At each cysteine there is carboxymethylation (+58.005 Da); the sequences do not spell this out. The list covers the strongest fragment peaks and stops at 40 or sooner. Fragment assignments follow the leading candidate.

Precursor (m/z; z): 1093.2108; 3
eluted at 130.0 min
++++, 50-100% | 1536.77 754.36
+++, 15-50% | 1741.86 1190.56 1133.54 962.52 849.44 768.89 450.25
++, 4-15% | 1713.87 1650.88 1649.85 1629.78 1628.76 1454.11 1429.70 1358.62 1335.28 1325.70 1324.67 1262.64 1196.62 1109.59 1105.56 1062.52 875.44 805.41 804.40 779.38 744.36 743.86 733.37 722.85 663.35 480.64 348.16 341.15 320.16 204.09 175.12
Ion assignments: 175.12 is y(1), 450.25 is y(3), 663.35 is y(5), 849.44 is y(6), 962.52 is y(7), 1109.59 is y(8), 1196.62 is y(9), 1324.67 is y(10), 1536.77 is y(12), 768.89 is y(12)++, 1649.85 is y(13), 1262.64 is y(25)++, 348.16 is b(3), 754.36 is b(6), 1133.54 is b(11), 1190.56 is b(12), 1358.62 is b(14), 1429.70 is b(15), 743.86 is b(16)++, 779.38 is b(17)++, 1628.76 is b(18), 1741.86 is b(19), 320.16 is a(3), 1713.87 is a(19), 341.15 is int. PDQ, 744.36 is b(16)++ 13C
Leading candidate: [+42.0106]-AAYSYRPGPGAGPAAGAALPDQSFLWNVFQR
Posterior probability: 99%
Precursor error: +0.0 ppm; Explained intensity: 80%; Bonds covered: 18 of 30; Precursor neutral mass: 3276.611 Da; Order taken from the database: A1-Y3, S4-R6, P7-A11, P13-A14, P20-D21, N27-V28, F29-Q30

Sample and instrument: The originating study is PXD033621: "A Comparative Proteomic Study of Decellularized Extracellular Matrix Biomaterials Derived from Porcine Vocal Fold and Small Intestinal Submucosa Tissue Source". Organism: Sus scrofa. Recorded for this sample: material: vocal fold; treatment: decellularized. The protein sample was treated with trypsin for digestion. Recorded on Orbitrap Fusion.